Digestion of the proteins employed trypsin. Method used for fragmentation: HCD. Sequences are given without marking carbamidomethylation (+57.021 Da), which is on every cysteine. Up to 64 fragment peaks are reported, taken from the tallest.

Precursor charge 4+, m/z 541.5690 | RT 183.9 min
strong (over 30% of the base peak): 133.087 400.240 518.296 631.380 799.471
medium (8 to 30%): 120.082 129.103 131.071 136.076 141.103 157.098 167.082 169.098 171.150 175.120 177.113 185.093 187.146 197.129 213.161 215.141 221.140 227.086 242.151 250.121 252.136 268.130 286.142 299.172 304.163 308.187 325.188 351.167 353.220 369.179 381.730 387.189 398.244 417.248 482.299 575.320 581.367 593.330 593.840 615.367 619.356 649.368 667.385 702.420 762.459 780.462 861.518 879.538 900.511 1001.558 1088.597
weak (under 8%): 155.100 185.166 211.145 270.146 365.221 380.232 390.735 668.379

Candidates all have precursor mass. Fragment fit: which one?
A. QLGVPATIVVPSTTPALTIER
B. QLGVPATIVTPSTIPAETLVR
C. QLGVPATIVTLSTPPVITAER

A, peptide QLGVPATIVVPSTTPALTIER. Compare the matched b and y ions: 18 for A, 8 for B and 9 for C.

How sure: very strong, 99%
Matched peaks:
m/z 129.103: internal GV-CO
m/z 141.103: internal PA-CO
m/z 157.098: internal GV
m/z 167.082: internal PS-H2O
m/z 169.098: internal PA
m/z 175.120: y1
m/z 185.093: internal PS
m/z 185.166: internal IV-CO
m/z 187.146: internal TI-CO
m/z 197.129: internal VP
m/z 213.161: internal IV
m/z 215.141: internal TI
m/z 242.151: b2
m/z 252.136: internal PAT-H2O
m/z 268.130: internal PST-H2O
m/z 270.146: internal PAT
m/z 286.142: internal PST
m/z 299.172: b3
m/z 304.163: y2
m/z 325.188: internal GVPA
m/z 380.232: b4-H2O
m/z 387.189: internal PSTT
m/z 398.244: b4
m/z 400.240: y7 2+
m/z 417.248: y3
m/z 482.299: internal PATIV
m/z 518.296: y4
m/z 581.367: internal PATIVV
m/z 593.330: y11 2+
m/z 631.380: y5
m/z 649.368: b7-H2O
m/z 667.385: b7
m/z 702.420: y6
m/z 762.459: b8-H2O
m/z 780.462: b8
m/z 799.471: y7
m/z 861.518: b9-H2O
m/z 879.538: b9
m/z 900.511: y8
m/z 1001.558: y9
m/z 1088.597: y10